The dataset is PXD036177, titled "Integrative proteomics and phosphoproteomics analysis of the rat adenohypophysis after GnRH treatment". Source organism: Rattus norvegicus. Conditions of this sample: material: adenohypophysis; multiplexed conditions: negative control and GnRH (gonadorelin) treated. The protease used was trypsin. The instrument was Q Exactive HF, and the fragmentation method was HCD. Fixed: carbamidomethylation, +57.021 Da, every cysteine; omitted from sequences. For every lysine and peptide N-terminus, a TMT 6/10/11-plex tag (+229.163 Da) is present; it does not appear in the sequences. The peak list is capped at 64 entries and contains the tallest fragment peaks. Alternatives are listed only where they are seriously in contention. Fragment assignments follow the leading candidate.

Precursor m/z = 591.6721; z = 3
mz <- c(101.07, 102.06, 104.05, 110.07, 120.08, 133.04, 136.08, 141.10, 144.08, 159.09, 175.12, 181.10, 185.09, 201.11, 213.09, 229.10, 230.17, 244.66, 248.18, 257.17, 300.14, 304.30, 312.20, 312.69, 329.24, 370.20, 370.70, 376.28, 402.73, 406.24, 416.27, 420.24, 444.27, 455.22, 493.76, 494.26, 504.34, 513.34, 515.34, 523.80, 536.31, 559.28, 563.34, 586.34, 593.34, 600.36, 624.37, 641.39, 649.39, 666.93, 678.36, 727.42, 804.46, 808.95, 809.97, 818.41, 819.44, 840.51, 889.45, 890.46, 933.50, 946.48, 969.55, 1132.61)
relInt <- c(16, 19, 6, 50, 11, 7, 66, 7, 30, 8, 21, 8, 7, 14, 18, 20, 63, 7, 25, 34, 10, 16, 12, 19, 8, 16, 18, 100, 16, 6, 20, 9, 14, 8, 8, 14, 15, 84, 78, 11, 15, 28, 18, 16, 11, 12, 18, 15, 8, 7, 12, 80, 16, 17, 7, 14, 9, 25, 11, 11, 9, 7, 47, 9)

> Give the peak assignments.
{"376.28": "y1", "513.34": "y2", "257.17": "y2 2+", "641.39": "y3", "804.46": "y4", "402.73": "y4 2+", "933.50": "y5", "523.80": "y6 2+", "416.27": "b2", "515.34": "b3", "727.42": "b5", "969.55": "b7", "1132.61": "b8", "624.37": "y3-NH3", "185.09": "int PD-CO", "213.09": "int PD", "101.07": "immonium Q", "102.06": "immonium E", "110.07": "immonium H", "136.08": "immonium Y", "230.17": "whole tag"}

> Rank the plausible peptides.
- SVVPDLEYQHK | near certain

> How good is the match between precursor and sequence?
Calculated m/z: 591.6698; error: +4.0 ppm.

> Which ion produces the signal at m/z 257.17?
It is y2 2+ at m/z 257.17: the last 2 residues (HK), charge 2+.

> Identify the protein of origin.
HEPACAM family member 2 (Hepacam2, B5DEN8), residues 88 to 98.